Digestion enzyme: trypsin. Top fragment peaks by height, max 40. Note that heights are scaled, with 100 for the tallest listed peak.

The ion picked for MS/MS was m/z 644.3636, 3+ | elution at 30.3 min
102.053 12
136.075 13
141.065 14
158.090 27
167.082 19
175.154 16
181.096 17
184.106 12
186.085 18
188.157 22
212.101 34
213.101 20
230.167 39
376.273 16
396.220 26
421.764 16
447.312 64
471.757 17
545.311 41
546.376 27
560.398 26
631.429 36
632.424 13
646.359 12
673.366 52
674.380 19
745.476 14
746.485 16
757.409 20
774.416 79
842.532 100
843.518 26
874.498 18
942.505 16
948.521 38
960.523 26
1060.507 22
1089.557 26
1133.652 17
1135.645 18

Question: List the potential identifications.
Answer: [TMT6plex]-VTN[Deamidated]GATVSEPNAIAK[TMT6plex]
Match confidence: highly likely, 95%
Runners-up: none in contention

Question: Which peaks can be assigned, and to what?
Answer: 158.090: int. NA-CO, 184.106: int. PN-CO, 186.085: int. NA, 212.101: int. PN, 230.167: cleaved tag, 376.273: y1, 396.220: int. PNAI, 421.764: y6^2, 447.312: y2, 545.311: b3, 560.398: y3, 631.429: y4, 673.366: b5, 745.476: y5, 774.416: b6, 842.532: y6, 942.505: b8-H2O, 960.523: b8, 1089.557: b9

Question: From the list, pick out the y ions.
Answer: y1, y2, y3, y4, y5 and y6.

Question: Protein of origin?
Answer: GST C-terminal domain-containing protein (HaLaN_27258, A0A6A0A7T0, Haematococcus lacustris), residues 52 to 66.